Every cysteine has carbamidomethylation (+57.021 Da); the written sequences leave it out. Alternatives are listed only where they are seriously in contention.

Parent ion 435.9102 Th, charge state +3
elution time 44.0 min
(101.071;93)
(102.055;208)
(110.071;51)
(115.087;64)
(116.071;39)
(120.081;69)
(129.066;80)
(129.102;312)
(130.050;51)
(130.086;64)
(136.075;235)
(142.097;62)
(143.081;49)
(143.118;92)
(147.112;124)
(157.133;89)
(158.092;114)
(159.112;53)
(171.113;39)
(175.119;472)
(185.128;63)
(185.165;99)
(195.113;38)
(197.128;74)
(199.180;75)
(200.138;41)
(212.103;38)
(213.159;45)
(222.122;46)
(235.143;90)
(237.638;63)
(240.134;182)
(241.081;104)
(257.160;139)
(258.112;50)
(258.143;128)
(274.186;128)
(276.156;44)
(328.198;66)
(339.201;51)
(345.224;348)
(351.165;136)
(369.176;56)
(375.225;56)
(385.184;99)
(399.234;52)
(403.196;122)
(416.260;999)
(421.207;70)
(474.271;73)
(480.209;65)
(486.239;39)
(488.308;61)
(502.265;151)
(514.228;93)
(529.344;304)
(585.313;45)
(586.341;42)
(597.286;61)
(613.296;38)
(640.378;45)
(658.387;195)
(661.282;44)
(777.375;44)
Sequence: EKYVQELAAVR
Certainty: almost certain, 99%
Alternatives: none in contention
Mods: none; Calculated mass: 1304.7089 Da; Explained intensity: 63%; Protein: Nuclear mitotic apparatus protein 1 (NUMA1, Q14980); Species: Homo sapiens; Stretches of unproven order: E1-K2, V4-Q5
Matched peaks: y4 = 416.260 | y1 = 175.119 | y3 = 345.224 | y5 = 529.344 | immonium Y = 136.075 | a1 = 102.055 | y6 = 658.387 | b2-H2O = 240.134 | b4-H2O = 502.265 | y2-NH3 = 257.160 | b2 = 258.143 | y2 = 274.186 | b3-H2O = 403.196 | y1-NH3 = 158.092 | immonium Q = 101.071 | int(AV-CO) = 143.118 | int(LA-CO) = 157.133 | b3 = 421.207 | y3-NH3 = 328.198 | int(AA-CO) = 115.087 | int(LA) = 185.128 | y4-NH3 = 399.234 | int(AA) = 143.081 | y6-H2O = 640.378 | b6 = 777.375 | int(AV) = 171.113

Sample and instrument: Taxon: Homo sapiens. Sample conditions: material: peripheral blood mononuclear cells; treatment: inflammatory stimulation; extract: nuclear proteins; method: Q Exactive LC-MS/MS. Digestion enzyme: trypsin. Method used for fragmentation: HCD.